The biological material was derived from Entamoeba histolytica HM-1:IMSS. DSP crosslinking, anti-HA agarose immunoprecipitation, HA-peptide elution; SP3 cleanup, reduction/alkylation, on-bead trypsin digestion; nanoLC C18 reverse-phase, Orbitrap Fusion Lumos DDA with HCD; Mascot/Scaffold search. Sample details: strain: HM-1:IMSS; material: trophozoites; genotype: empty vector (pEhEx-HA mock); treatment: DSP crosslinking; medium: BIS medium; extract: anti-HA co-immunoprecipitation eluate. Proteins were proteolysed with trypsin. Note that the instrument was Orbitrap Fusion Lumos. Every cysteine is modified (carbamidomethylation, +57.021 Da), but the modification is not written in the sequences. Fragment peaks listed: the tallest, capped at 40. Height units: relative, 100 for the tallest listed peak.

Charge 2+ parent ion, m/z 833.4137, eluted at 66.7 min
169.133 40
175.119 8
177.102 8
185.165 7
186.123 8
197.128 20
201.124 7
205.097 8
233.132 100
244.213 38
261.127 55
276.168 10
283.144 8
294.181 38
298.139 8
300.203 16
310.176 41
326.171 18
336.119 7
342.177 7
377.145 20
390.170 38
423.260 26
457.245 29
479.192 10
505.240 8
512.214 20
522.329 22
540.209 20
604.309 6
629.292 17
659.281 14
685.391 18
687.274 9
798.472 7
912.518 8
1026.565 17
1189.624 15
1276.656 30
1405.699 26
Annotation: 310.176 (y2), 423.260 (y3), 522.329 (y4), 685.391 (y5), 798.472 (y6), 912.518 (y7), 1026.565 (y8), 1189.624 (y9), 1276.656 (y10), 1405.699 (y11), 261.127 (b2), 390.170 (b3), 197.128 (b2-CH4SO), 326.171 (b3-CH4SO), 233.132 (a2), 342.177 (int(NNL)), 479.192 (int(SYNN)), 505.240 (int(YNNL))
Top candidate: M(+15.99)LESYNNLYVIYK [0.99]
Mods: oxidation on M1
Precursor error: +0.5 ppm
Explained intensity: 57%
Source protein: Uncharacterized protein (EHI_095180, C4M4T0)
Residues: 208-220
Taxon: Entamoeba histolytica
Precursor neutral mass: 1664.813 Da
Order not fixed by the main ion series: M1-L2, Y12-K13